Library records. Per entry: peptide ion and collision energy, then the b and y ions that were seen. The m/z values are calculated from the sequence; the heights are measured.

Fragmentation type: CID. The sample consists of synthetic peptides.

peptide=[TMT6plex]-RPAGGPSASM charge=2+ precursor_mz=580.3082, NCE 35
[237.09]=9.0 <y2>; [308.13]=1.0 <y3>; [334.71]=4.0 <b5^2>; [383.23]=5.0 <b6^2>; [386.27]=20.0 <b1>
[395.16]=4.0 <y4>; [426.75]=37.0 <b7^2>; [462.27]=100.0 <b8^2>; [483.32]=16.0 <b2>; [492.21]=41.0 <y5>
[505.78]=97.0 <b9^2>; [549.23]=87.0 <y6>; [554.36]=12.0 <b3>; [606.26]=2.0 <y7>; [611.38]=6.0 <b4>
[668.40]=9.0 <b5>; [677.29]=2.0 <y8>; [765.46]=1.0 <b6>; [774.35]=20.0 <y9>; [852.49]=7.0 <b7>
[923.53]=15.0 <b8>; [1010.56]=8.0 <b9>

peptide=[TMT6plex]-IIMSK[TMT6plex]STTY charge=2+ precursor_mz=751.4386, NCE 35
[283.13]=1.0 <y2>; [343.25]=47.0 <b1>; [456.34]=36.0 <b2>; [458.25]=1.0 <y6^2>; [471.21]=1.0 <y4>
[516.34]=33.0 <b5^2>; [559.85]=25.0 <b6^2>; [580.32]=1.0 <y8^2>; [587.38]=28.0 <b3>; [610.38]=73.0 <b7^2>
[660.90]=100.0 <b8^2>; [674.41]=10.0 <b4>; [828.47]=11.0 <y5>; [915.50]=36.0 <y6>; [1031.67]=3.0 <b5>
[1046.54]=53.0 <y7>; [1118.70]=1.0 <b6>; [1159.62]=86.0 <y8>

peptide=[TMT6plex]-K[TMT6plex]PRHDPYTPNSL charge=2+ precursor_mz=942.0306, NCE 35
[430.23]=11.0 <y4>; [531.28]=7.0 <y5>; [587.43]=12.0 <b1>; [676.90]=3.0 <b7^2>; [727.42]=4.0 <b8^2>
[775.95]=2.0 <b9^2>; [791.39]=43.0 <y7>; [832.97]=7.0 <b10^2>; [840.58]=3.0 <b3>; [876.48]=5.0 <b11^2>
[906.42]=5.0 <y8>; [977.64]=3.0 <b4>; [1043.48]=2.0 <y9>; [1092.67]=100.0 <b5>; [1296.63]=14.0 <y11>
[1352.78]=2.0 <b7>; [1453.83]=3.0 <b8>

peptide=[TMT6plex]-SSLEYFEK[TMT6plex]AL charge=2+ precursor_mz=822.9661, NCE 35
[317.20]=5.0 <b1>; [404.23]=10.0 <b2>; [517.32]=11.0 <b3>; [560.40]=26.0 <y3>; [621.35]=1.0 <y8^2>
[646.36]=39.0 <b4>; [664.87]=2.0 <y9^2>; [689.44]=12.0 <y4>; [721.90]=99.0 <b8^2>; [757.42]=100.0 <b9^2>
[836.51]=16.0 <y5>; [956.49]=13.0 <b6>; [999.57]=31.0 <y6>; [1085.54]=23.0 <b7>; [1128.61]=16.0 <y7>
[1241.70]=7.0 <y8>; [1328.73]=8.0 <y9>

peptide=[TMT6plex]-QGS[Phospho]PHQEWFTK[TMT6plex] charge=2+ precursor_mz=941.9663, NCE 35
[358.23]=10.0 <b1>; [376.28]=20.0 <y1>; [415.25]=7.0 <b2>; [472.71]=3.0 <b6^2>; [477.32]=7.0 <y2>
[537.23]=2.0 <b7^2>; [582.25]=3.0 <b3>; [602.82]=3.0 <y7^2>; [624.39]=8.0 <y3>; [630.27]=2.0 <b8^2>
[651.35]=4.0 <y8^2>; [679.30]=2.0 <b4>; [703.81]=2.0 <b9^2>; [734.84]=1.0 <y9^2>; [754.33]=15.0 <b10^2>
[763.36]=2.0 <y10^2>; [810.47]=53.0 <y4>; [816.36]=13.0 <b5>; [1067.57]=10.0 <y6>; [1073.46]=11.0 <b7>
[1204.63]=4.0 <y7>; [1259.54]=3.0 <b8>; [1301.68]=100.0 <y8>; [1406.61]=3.0 <b9>; [1468.68]=1.0 <y9>
[1507.66]=2.0 <b10>; [1525.70]=4.0 <y10>

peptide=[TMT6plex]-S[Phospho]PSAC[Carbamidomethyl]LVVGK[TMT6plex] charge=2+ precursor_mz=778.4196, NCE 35
[376.28]=16.0 <y1>; [397.17]=33.0 <b1>; [433.30]=65.0 <y2>; [531.81]=1.0 <y8^2>; [532.37]=21.0 <y3>
[580.34]=3.0 <y9^2>; [631.43]=10.0 <y4>; [652.29]=4.0 <b4>; [744.52]=10.0 <y5>; [812.32]=4.0 <b5>
[904.55]=19.0 <y6>; [925.41]=4.0 <b6>; [975.59]=11.0 <y7>; [1024.47]=11.0 <b7>; [1062.62]=3.0 <y8>
[1123.54]=16.0 <b8>; [1159.67]=100.0 <y9>; [1180.56]=24.0 <b9>

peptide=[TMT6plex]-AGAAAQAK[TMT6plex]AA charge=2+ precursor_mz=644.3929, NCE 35
[301.21]=8.0 <b1>; [358.23]=8.0 <b2>; [359.23]=2.0 <y5^2>; [394.75]=1.0 <y6^2>; [429.27]=15.0 <b3>
[430.26]=5.0 <y7^2>; [465.78]=3.0 <y8^2>; [494.29]=3.0 <y9^2>; [500.30]=18.0 <b4>; [518.35]=11.0 <y3>
[564.35]=91.0 <b8^2>; [571.34]=20.0 <b5>; [589.39]=15.0 <y4>; [599.87]=100.0 <b9^2>; [699.40]=13.0 <b6>
[717.45]=10.0 <y5>; [770.44]=9.0 <b7>; [788.48]=17.0 <y6>; [859.52]=12.0 <y7>; [930.56]=5.0 <y8>
[987.58]=18.0 <y9>

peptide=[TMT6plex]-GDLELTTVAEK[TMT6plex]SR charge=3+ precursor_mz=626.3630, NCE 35
[262.15]=2.8 <y2>; [287.19]=2.8 <b1>; [310.21]=27.8 <y3^2>; [402.22]=47.2 <b2>; [410.25]=13.9 <y5^2>
[459.78]=8.3 <y6^2>; [510.31]=8.3 <y7^2>; [515.30]=19.4 <b3>; [560.83]=16.7 <y8^2>; [619.41]=8.3 <y3>
[644.35]=80.6 <b4>; [681.89]=13.9 <y10^2>; [738.44]=100.0 <y11^2>; [748.45]=11.1 <y4>; [757.43]=30.6 <b5>
[795.95]=8.3 <y12^2>; [808.47]=25.0 <b11^2>; [819.49]=30.6 <y5>; [851.98]=55.6 <b12^2>; [858.48]=13.9 <b6>
[918.56]=13.9 <y6>; [959.52]=11.1 <b7>; [1019.60]=8.3 <y7>; [1058.59]=2.8 <b8>; [1120.65]=8.3 <y8>
[1129.63]=2.8 <b9>; [1258.67]=5.6 <b10>

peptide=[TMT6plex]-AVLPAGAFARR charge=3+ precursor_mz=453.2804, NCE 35
[175.12]=28.0 <y1>; [201.63]=1.0 <y3^2>; [275.17]=8.0 <y4^2>; [301.21]=8.0 <b1>; [310.68]=8.0 <y5^2>
[339.20]=18.0 <y6^2>; [400.28]=31.0 <b2>; [402.26]=16.0 <y3>; [423.24]=25.0 <y8^2>; [479.78]=9.0 <y9^2>
[513.36]=100.0 <b3>; [529.32]=13.0 <y10^2>; [549.33]=13.0 <y4>; [592.36]=62.0 <b10^2>; [610.41]=2.0 <b4>
[620.36]=4.0 <y5>; [677.38]=9.0 <y6>; [681.45]=8.0 <b5>; [738.47]=17.0 <b6>; [748.42]=4.0 <y7>
[809.51]=17.0 <b7>; [845.47]=5.0 <y8>; [956.58]=2.0 <b8>; [1027.61]=2.0 <b9>

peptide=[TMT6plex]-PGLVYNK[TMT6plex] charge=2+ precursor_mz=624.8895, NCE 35
[376.28]=23.0 <y1>; [384.24]=27.0 <b2>; [490.32]=31.0 <y2>; [497.33]=77.0 <b3>; [596.40]=78.0 <b4>
[653.38]=100.0 <y3>; [752.45]=79.0 <y4>; [759.46]=25.0 <b5>; [865.53]=16.0 <y5>; [873.50]=18.0 <b6>
[922.56]=18.0 <y6>

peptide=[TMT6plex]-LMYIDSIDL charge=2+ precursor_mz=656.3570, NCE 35
[247.13]=40.7 <y2>; [343.25]=5.6 <b1>; [360.21]=3.7 <y3>; [447.24]=5.6 <y4>; [474.29]=11.1 <b2>
[562.27]=18.5 <y5>; [637.36]=31.5 <b3>; [675.36]=5.6 <y6>; [750.44]=38.9 <b4>; [838.42]=3.7 <y7>
[865.47]=18.5 <b5>; [952.50]=38.9 <b6>; [969.46]=3.7 <y8>; [1065.59]=100.0 <b7>; [1180.61]=33.3 <b8>

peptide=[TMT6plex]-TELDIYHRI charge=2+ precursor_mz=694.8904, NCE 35
[288.20]=6.8 <y2>; [294.67]=11.4 <y4^2>; [331.22]=9.1 <b1>; [408.72]=2.3 <y6^2>; [425.26]=6.8 <y3>
[460.26]=20.5 <b2>; [465.26]=4.5 <y7^2>; [529.79]=6.8 <y8^2>; [551.29]=11.4 <b7^2>; [573.34]=13.6 <b3>
[588.33]=38.6 <y4>; [629.34]=52.3 <b8^2>; [688.37]=100.0 <b4>; [701.41]=88.6 <y5>; [801.46]=18.2 <b5>
[816.44]=9.1 <y6>; [929.52]=20.5 <y7>; [964.52]=27.3 <b6>; [1058.56]=9.1 <y8>; [1101.58]=9.1 <b7>

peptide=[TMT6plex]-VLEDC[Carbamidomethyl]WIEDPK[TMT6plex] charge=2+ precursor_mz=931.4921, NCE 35
[329.24]=2.0 <b1>; [376.28]=4.0 <y1>; [442.32]=2.0 <b2>; [473.33]=93.0 <y2>; [571.37]=4.0 <b3>
[588.36]=3.0 <y3>; [686.39]=16.0 <b4>; [717.40]=3.0 <y4>; [830.48]=2.0 <y5>; [846.42]=3.0 <b5>
[1016.56]=2.0 <y6>; [1032.50]=4.0 <b6>; [1145.59]=6.0 <b7>; [1176.59]=8.0 <y7>; [1274.63]=7.0 <b8>
[1291.62]=3.0 <y8>; [1389.66]=100.0 <b9>; [1420.66]=2.0 <y9>; [1533.75]=3.0 <y10>

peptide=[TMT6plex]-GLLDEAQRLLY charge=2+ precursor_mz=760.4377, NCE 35
[287.19]=6.0 <b1>; [400.28]=13.0 <b2>; [513.36]=13.0 <b3>; [556.82]=43.0 <b8^2>; [564.35]=4.0 <y4>
[613.36]=34.0 <b9^2>; [628.39]=100.0 <b4>; [669.90]=76.0 <b10^2>; [692.41]=3.0 <y5>; [763.45]=9.0 <y6>
[828.47]=13.0 <b6>; [892.49]=73.0 <y7>; [956.53]=9.0 <b7>; [1007.52]=13.0 <y8>; [1120.60]=11.0 <y9>
[1233.68]=3.0 <y10>